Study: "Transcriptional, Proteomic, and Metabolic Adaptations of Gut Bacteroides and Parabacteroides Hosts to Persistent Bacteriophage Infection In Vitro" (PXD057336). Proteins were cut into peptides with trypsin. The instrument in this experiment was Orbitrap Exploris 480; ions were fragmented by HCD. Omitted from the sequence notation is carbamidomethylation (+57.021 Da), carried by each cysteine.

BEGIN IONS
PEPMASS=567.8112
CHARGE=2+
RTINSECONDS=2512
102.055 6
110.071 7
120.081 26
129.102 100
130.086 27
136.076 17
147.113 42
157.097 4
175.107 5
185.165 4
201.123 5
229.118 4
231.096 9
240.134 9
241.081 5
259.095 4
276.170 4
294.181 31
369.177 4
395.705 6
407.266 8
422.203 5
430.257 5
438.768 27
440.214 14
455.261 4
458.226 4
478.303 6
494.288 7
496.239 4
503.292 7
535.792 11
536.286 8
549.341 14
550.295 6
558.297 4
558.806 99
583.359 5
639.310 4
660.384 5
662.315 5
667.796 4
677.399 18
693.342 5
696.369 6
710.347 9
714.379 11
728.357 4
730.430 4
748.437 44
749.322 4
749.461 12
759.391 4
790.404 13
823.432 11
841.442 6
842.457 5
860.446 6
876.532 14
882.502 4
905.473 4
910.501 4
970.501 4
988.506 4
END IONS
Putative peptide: EEKAQAALFK
Probability correct: 0.99
Next best: none close
Mods: none
Molecular formula: C51H83N13O16
Calculated mass: 1133.6081 Da
Error: -0.2 ppm
Bond coverage: 9 of 9
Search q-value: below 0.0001
Neutral mass: 1133.608 Da
Order not shown by the fragments: none
Annotation: y1-H2O 129.102 | parent-H2O 2+ 558.806 | y7 748.437 | y1 147.113 | y2 294.181 | y1-NH3 130.086 | y8 2+ 438.768 | F immonium 120.081 | y6 677.399 | y8 876.532 | b4-H2O 440.214 | y5 549.341 | b8-H2O 823.432 | a2 231.096 | b7-H2O 710.347 | y3 407.266 | y9 2+ 503.292 | y9-H2O 2+ 494.288 | b8 841.442 | a1 102.055 | y4 478.303 | y8-NH3 2+ 430.257 | b2-H2O 241.081 | b7 728.357 | b4 458.226 | b6-H2O 639.310 | b9 988.506 | b9-H2O 970.501 | b2 259.095 | y2-H2O 276.170 | b3-H2O 369.177